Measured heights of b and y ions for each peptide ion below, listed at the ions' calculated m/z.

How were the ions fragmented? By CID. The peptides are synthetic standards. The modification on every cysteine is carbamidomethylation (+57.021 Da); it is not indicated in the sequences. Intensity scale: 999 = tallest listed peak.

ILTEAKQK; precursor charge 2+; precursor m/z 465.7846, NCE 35
147.113, int 50 y1
227.175, int 8 b2
275.171, int 42 y2
302.177, int 3 y5++
392.732, int 14 b7++
403.266, int 6 y3
409.243, int 21 y7++
457.266, int 999 b4
474.303, int 8 y4
528.303, int 7 b5
603.346, int 6 y5
656.398, int 80 b6
704.394, int 10 y6
784.456, int 160 b7
817.478, int 2 y7

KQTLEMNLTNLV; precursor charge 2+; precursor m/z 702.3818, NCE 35
231.170, int 23 y2
257.161, int 13 b2
345.213, int 24 y3
358.208, int 16 b3
366.191, int 1 b6++
423.213, int 8 b7++
446.261, int 35 y4
471.293, int 57 b4
479.755, int 6 b8++
530.279, int 35 b9++
559.345, int 34 y5
587.300, int 314 b10++
600.335, int 158 b5
643.842, int 999 b11++
673.388, int 123 y6
731.376, int 104 b6
804.428, int 64 y7
845.419, int 65 b7
933.471, int 46 y8
958.503, int 151 b8
1046.555, int 14 y9
1059.550, int 99 b9
1147.603, int 17 y10
1173.593, int 109 b10
1275.661, int 6 y11
1286.677, int 7 b11

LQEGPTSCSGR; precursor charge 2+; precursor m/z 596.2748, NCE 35
175.119, int 3 y1
232.140, int 17 y2
242.150, int 308 b2
319.172, int 41 y3
334.145, int 1 y6++
371.193, int 169 b3
382.671, int 19 y7++
411.182, int 36 y8++
428.214, int 60 b4
475.703, int 35 y9++
479.203, int 111 y4
525.267, int 5 b5
539.733, int 108 y10++
566.235, int 137 y5
626.314, int 28 b6
667.283, int 20 y6
713.346, int 21 b7
764.336, int 306 y7
821.357, int 570 y8
873.377, int 15 b8
950.400, int 999 y9
960.409, int 13 b9
1017.431, int 7 b10
1078.458, int 2 y10

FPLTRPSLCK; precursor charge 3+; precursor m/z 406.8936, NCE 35
147.113, int 7 y1
154.075, int 1 y2++
245.128, int 47 b2
254.133, int 2 y4++
302.660, int 7 y5++
307.143, int 5 y2
308.184, int 17 b5++
358.213, int 999 b3
380.710, int 16 y6++
400.227, int 39 b7++
420.228, int 2 y3
431.234, int 121 y7++
456.769, int 84 b8++
459.260, int 5 b4
507.260, int 3 y4
536.303, int 411 y9++
536.784, int 456 b9++
604.312, int 15 y5
615.361, int 3 b5
712.414, int 1 b6
760.413, int 1 y6
861.461, int 1 y7
912.530, int 1 b8

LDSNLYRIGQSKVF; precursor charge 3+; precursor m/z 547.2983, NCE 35
166.086, int 72 y1
197.128, int 1 y3++
229.118, int 151 b2
265.155, int 42 y2
304.674, int 9 y5++
316.150, int 27 b3
333.184, int 7 y6++
389.727, int 6 y7++
393.250, int 15 y3
430.193, int 41 b4
431.725, int 47 b7++
467.777, int 141 y8++
480.282, int 115 y4
488.267, int 51 b8++
516.777, int 58 b9++
543.277, int 1 b5
549.309, int 14 y9++
580.807, int 33 b10++
605.851, int 198 y10++
608.340, int 73 y5
624.323, int 35 b11++
662.872, int 111 y11++
665.362, int 112 y6
688.370, int 311 b12++
706.341, int 880 b6
706.388, int 880 y12++
737.904, int 999 b13++
763.902, int 432 y13++
778.446, int 43 y7
862.442, int 15 b7
934.547, int 1 y8
975.526, int 8 b8
1032.547, int 3 b9
1097.610, int 1 y9
1160.606, int 2 b10
1210.694, int 1 y10
1247.638, int 1 b11

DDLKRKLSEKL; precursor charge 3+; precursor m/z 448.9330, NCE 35
130.602, int 6 y2++
132.102, int 48 y1
195.123, int 5 y3++
236.624, int 1 b4++
238.639, int 2 y4++
260.197, int 72 y2
344.145, int 17 b3
435.264, int 6 b7++
437.279, int 557 y7++
472.240, int 8 b4
476.271, int 135 y4
478.780, int 31 b8++
543.301, int 287 b9++
557.869, int 622 y9++
589.356, int 116 y5
607.349, int 999 b10++
615.382, int 21 y10++
628.341, int 19 b5
717.451, int 24 y6
756.436, int 16 b6
869.520, int 23 b7
873.552, int 6 y7
956.552, int 4 b8
1001.647, int 1 y8
1085.595, int 21 b9
1114.731, int 1 y9

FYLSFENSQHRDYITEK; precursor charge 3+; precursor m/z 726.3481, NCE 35
276.155, int 3 y2
311.139, int 103 b2
327.179, int 1 y5++
377.203, int 7 y3
424.223, int 27 b3
462.743, int 12 y7++
511.255, int 13 b4
531.272, int 18 y8++
595.302, int 24 y9++
627.283, int 20 b10++
638.818, int 18 y10++
653.350, int 36 y5
658.324, int 13 b5
695.839, int 78 y11++
705.333, int 58 b11++
760.360, int 124 y12++
762.847, int 15 b12++
768.377, int 11 y6
787.366, int 11 b6
833.895, int 235 y13++
844.379, int 10 b13++
877.411, int 706 y14++
900.921, int 10 b14++
901.409, int 27 b7
933.953, int 999 y15++
951.444, int 9 b15++
988.441, int 8 b8
1015.966, int 95 b16++
1061.537, int 4 y8
1116.500, int 1 b9
1189.596, int 2 y9
1253.559, int 3 b10
1276.628, int 3 y10
1753.814, int 1 y14

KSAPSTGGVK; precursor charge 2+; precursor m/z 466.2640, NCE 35
147.113, int 129 y1
216.134, int 234 b2
231.140, int 14 y5++
246.181, int 70 y2
287.171, int 24 b3
303.203, int 19 y3
323.182, int 35 y7++
358.701, int 174 y8++
360.224, int 47 y4
393.211, int 407 b9++
402.217, int 300 y9++
461.272, int 768 y5
471.256, int 95 b5
548.304, int 178 y6
572.304, int 270 b6
645.357, int 370 y7
686.347, int 57 b8
716.394, int 667 y8
785.415, int 451 b9
803.426, int 999 y9

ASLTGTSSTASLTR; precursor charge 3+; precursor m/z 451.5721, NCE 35
159.076, int 55 b2
175.119, int 60 y1
195.129, int 13 y3++
238.645, int 126 y4++
272.160, int 36 b3
274.164, int 180 y5++
276.167, int 294 y2
324.687, int 108 y6++
368.203, int 65 y7++
373.208, int 124 b4
389.251, int 485 y3
411.719, int 245 y8++
430.230, int 999 b5
462.243, int 22 y9++
476.283, int 997 y4
490.754, int 45 y10++
531.277, int 82 b6
541.278, int 103 y11++
547.320, int 319 y5
597.820, int 198 y12++
618.309, int 64 b7
641.336, int 23 y13++
648.367, int 42 y6
705.341, int 31 b8
735.400, int 18 y7
806.389, int 84 b9
822.432, int 6 y8
877.426, int 56 b10
964.458, int 5 b11

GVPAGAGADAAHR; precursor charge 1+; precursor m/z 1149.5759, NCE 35
383.215, int 29 y3
453.246, int 7 b6
454.252, int 999 y4
510.267, int 16 b7
569.279, int 41 y5
581.304, int 9 b8
640.316, int 18 y6
696.331, int 21 b9
697.338, int 35 y7
767.368, int 18 b10
768.375, int 43 y8
825.396, int 113 y9
838.405, int 70 b11
896.433, int 16 y10
975.464, int 952 b12
993.486, int 393 y11
1092.554, int 13 y12